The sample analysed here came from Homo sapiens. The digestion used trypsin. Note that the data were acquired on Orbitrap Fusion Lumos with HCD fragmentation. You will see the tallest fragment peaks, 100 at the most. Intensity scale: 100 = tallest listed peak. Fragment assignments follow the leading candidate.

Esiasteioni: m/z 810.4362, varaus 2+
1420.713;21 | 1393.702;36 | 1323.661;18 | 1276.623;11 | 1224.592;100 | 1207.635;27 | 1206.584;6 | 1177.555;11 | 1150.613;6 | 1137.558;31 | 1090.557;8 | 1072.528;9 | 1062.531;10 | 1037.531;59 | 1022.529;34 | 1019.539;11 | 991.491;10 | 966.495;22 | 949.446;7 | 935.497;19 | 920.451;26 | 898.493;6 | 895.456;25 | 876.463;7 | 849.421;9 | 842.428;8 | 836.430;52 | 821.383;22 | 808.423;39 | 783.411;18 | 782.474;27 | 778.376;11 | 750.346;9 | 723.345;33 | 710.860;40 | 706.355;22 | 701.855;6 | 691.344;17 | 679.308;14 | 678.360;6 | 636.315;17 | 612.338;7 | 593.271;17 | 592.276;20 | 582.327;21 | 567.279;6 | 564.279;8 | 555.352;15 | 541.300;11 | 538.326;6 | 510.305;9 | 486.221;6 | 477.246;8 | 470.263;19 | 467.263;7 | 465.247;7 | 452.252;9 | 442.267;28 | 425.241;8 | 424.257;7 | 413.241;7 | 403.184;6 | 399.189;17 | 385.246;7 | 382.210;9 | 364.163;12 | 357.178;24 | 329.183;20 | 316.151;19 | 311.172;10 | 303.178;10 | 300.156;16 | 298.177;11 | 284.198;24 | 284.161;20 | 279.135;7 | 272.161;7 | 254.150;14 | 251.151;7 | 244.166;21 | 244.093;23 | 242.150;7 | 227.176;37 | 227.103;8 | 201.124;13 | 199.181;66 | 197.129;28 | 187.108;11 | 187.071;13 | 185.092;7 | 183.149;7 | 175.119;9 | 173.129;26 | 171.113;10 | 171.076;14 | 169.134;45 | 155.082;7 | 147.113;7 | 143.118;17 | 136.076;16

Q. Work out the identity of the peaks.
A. 199.181 (a2); 227.176 (b2); 242.150 (int GIA); 244.093 (int GEG); 284.198 (b3); 300.156 (int LGE); 357.178 (int LGEG); 364.163 (int PEH); 385.246 (a4); 413.241 (b4); 442.267 (a5); 452.252 (b5-H2O); 465.247 (int HIDV); 470.263 (b5); 477.246 (int PEHI); 582.327 (y5); 592.276 (int PEHID); 691.344 (int PEHIDV); 808.423 (y7); 895.456 (y8); 966.495 (y9); 1037.531 (y10); 1150.613 (y11); 1207.635 (y12); 1393.702 (y14)

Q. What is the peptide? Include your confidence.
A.
#1 ILGEGIAASPEHIDVV, 99%

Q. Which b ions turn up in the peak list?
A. b2, b3, b4 and b5.

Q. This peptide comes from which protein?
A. Peroxisomal bifunctional enzyme (EHHADH, Q08426), residues 634 to 649.

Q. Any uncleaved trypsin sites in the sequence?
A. Zero missed sites.